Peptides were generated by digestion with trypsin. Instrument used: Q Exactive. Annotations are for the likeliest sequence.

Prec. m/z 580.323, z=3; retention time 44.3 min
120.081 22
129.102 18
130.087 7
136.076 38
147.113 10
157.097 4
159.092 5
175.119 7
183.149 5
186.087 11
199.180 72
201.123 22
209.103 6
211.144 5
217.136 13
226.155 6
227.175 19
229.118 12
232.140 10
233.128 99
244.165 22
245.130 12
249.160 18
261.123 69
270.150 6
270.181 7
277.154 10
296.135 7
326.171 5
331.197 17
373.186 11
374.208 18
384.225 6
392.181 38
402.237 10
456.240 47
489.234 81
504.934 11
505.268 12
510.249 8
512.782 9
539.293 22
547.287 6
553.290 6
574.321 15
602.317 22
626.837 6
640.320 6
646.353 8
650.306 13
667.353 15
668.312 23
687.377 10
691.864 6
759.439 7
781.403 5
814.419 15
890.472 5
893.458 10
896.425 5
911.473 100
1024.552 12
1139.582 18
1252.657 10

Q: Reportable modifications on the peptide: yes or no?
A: Modifications to report: none.

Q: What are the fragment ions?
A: [(147.113, "y1+"), (244.165, "y2+"), (331.197, "y3+"), (402.237, "y4+"), (539.293, "y5+"), (270.150, "y5++"), (667.353, "y6+"), (814.419, "y7+"), (911.473, "y8+"), (456.240, "y8++"), (1024.552, "y9+"), (512.782, "y9++"), (1139.582, "y10+"), (1252.657, "y11+"), (626.837, "y11++"), (504.934, "y13+++"), (227.175, "b2+"), (129.102, "y1-H2O+"), (130.087, "y1-NH3+"), (226.155, "y2-H2O+"), (157.097, "y3-H2O++"), (384.225, "y4-H2O+"), (893.458, "y8-H2O+"), (199.180, "a2+"), (574.321, "p-H2O+++"), (183.149, "internal LP-CO"), (201.123, "internal LD-CO"), (209.103, "internal HA"), (211.144, "internal LP"), (229.118, "internal LD"), (233.128, "internal PY-CO"), (245.130, "internal PF"), (249.160, "internal YL-CO"), (261.123, "internal PY"), (277.154, "internal YL"), (296.135, "internal HAS"), (326.171, "internal DIP"), (373.186, "internal PFQ"), (374.208, "internal LPY"), (392.181, "internal YLD"), (489.234, "internal PYLD"), (505.268, "internal YLDI"), (510.249, "internal PFQH"), (602.317, "internal PYLDI"), (668.312, "internal PFQHAS"), (120.081, "F immonium"), (136.076, "Y immonium")]

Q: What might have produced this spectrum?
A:
  ILPYLDIPFQHASPK (99%)